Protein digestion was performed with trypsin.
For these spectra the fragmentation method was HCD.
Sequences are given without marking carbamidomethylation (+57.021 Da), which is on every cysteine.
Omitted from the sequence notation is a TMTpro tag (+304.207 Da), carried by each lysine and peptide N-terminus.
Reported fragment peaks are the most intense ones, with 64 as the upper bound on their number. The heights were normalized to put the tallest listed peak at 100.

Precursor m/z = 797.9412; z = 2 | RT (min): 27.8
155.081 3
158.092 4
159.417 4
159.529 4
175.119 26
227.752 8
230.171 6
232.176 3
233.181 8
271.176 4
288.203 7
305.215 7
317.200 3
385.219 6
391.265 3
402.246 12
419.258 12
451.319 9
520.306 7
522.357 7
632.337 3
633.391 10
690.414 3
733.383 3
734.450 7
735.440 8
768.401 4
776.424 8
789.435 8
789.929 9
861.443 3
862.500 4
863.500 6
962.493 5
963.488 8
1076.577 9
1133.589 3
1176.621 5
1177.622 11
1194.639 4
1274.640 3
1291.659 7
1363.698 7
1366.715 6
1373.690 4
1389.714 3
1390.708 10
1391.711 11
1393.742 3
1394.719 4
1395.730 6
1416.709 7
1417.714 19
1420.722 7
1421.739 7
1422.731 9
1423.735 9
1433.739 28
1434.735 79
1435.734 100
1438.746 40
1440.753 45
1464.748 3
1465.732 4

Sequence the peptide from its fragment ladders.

Precursor record: m/z 797.9412 | charge 2+ | neutral mass 1593.868 Da.

y series | from C-terminus | start H2O + H+ (19.018):
y1 175.119: +156.101 = R
y2 288.203: +113.084 = L/I
y3 402.246: +114.043 = N
y5 632.337: +230.091 = possibly E + T, or M + V (order not shown)
y6 733.383: +101.046 = T
y7 861.443: +128.060 = Q
y8 962.493: +101.050 = T
y10 1176.621: +214.128 = possibly L/I + T (order not shown)
MH+ - last y ion: 418.25 = N with the terminal +304.21

Here is the b series, read from the N-terminus and starting from a proton (1.007):
b1 419.258: +418.251 = N with the terminal +304.21
b2 520.306: +101.048 = T
b3 633.391: +113.085 = L/I
b5 862.500: +229.109 = possibly Q + T (order not shown)

So far the sequence reads NTLTQT[230.091 Da]NLR, with masses in place of the unread parts. Each L may be isoleucine.

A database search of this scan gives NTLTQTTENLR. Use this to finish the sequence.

230.091 = TE (calculated 230.090)
Peptide mass: 1593.865 Da (calculated).

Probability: 99%
Ions assigned: 158.092 y1-NH3 | 175.119 y1 | 271.176 y2-NH3 | 288.203 y2 | 305.215 intact tag | 385.219 y3-NH3 | 391.265 a1 | 402.246 y3 | 419.258 b1 | 520.306 b2 | 632.337 y5 | 633.391 b3 | 733.383 y6 | 789.435 precursor-NH3(2+) | 789.929 precursor-NH3(2+)+i | 861.443 y7 | 862.500 b5 | 962.493 y8 | 1176.621 y10